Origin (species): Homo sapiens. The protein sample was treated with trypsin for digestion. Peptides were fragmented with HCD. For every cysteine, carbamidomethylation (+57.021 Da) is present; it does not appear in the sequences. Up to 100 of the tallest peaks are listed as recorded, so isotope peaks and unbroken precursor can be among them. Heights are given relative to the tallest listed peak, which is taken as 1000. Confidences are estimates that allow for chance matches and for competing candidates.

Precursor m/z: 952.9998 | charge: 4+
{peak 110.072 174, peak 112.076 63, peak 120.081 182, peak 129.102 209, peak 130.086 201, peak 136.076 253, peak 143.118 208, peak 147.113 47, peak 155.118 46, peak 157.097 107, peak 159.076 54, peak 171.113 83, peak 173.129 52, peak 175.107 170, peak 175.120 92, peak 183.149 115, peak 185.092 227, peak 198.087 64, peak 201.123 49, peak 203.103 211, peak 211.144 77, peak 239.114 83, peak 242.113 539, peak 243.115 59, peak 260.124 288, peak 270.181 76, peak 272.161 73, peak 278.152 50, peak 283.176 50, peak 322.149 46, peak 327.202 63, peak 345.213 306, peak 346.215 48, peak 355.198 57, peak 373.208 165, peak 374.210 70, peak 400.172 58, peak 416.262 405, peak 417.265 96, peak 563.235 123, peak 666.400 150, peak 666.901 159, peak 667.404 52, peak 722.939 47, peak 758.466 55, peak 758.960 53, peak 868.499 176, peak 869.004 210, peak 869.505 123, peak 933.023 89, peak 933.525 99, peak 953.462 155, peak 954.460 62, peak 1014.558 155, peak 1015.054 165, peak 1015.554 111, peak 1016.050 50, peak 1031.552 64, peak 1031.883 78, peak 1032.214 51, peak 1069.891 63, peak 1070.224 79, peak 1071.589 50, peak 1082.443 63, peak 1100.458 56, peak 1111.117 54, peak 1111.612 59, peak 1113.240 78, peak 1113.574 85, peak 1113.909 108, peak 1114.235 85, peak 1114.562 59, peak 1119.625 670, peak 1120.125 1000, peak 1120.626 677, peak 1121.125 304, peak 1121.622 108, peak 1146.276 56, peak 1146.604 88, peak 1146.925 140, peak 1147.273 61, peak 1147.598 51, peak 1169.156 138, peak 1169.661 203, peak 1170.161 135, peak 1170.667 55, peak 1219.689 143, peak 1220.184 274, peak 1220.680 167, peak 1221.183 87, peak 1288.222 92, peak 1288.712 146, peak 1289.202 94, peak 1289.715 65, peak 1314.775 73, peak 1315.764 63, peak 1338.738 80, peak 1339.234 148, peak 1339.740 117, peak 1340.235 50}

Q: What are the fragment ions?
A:
175.120,y(1)
416.262,y(4)
666.400,y(12) 2+
722.939,y(13) 2+
758.466,y(14) 2+
868.499,y(16) 2+
933.023,y(17) 2+
1014.558,y(18) 2+
1119.625,y(20) 2+
1169.156,y(21) 2+
1219.689,y(22) 2+
1288.222,y(23) 2+
1338.738,y(24) 2+
1113.240,y(31) 3+
1146.276,y(32) 3+
203.103,b(2)
260.124,b(3)
373.208,b(4)
1314.775,y(12)-NH3
1111.117,y(20)-NH3 2+
185.092,b(2)-H2O
242.113,b(3)-H2O
355.198,b(4)-H2O
175.107,a(2)
345.213,a(4)
129.102,int. GV-CO
143.118,int. GI-CO
157.097,int. GV
159.076,int. TG
171.113,int. GI
173.129,int. VT-CO
183.149,int. PI-CO
201.123,int. VT
211.144,int. PI
239.114,int. TH
270.181,int. GIV
272.161,int. TGI
374.210,int. PIY
110.072,imm(H)
136.076,imm(Y)
243.115,b(3)-H2O 13C
346.215,a(4) 13C
417.265,y(4) 13C
666.901,y(12) 2+ 13C
667.404,y(12) 2+ 13C2
869.004,y(16) 2+ 13C
869.505,y(16) 2+ 13C2
933.525,y(17) 2+ 13C
1015.054,y(18) 2+ 13C
1015.554,y(18) 2+ 13C2
1016.050,y(18) 2+ 13C3
1111.612,y(20)-NH3 2+ 13C
1113.574,y(31) 3+ 13C
1113.909,y(31) 3+ 13C2
1114.235,y(31) 3+ 13C3
1120.125,y(20) 2+ 13C
1120.626,y(20) 2+ 13C2
1121.125,y(20) 2+ 13C3
1146.604,y(32) 3+ 13C
1169.661,y(21) 2+ 13C
1170.161,y(21) 2+ 13C2
1170.667,y(21) 2+ 13C3
1220.184,y(22) 2+ 13C
1220.680,y(22) 2+ 13C2
1221.183,y(22) 2+ 13C3
1339.234,y(24) 2+ 13C
1339.740,y(24) 2+ 13C2
1340.235,y(24) 2+ 13C3

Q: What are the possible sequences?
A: TTGIVMDSGDGVTHTVPIYEGYALPHAILRLDLAGR
Reliability: 99%
Next best: -

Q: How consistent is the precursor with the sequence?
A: The error is +2.2 ppm relative to the theoretical m/z of 952.9977.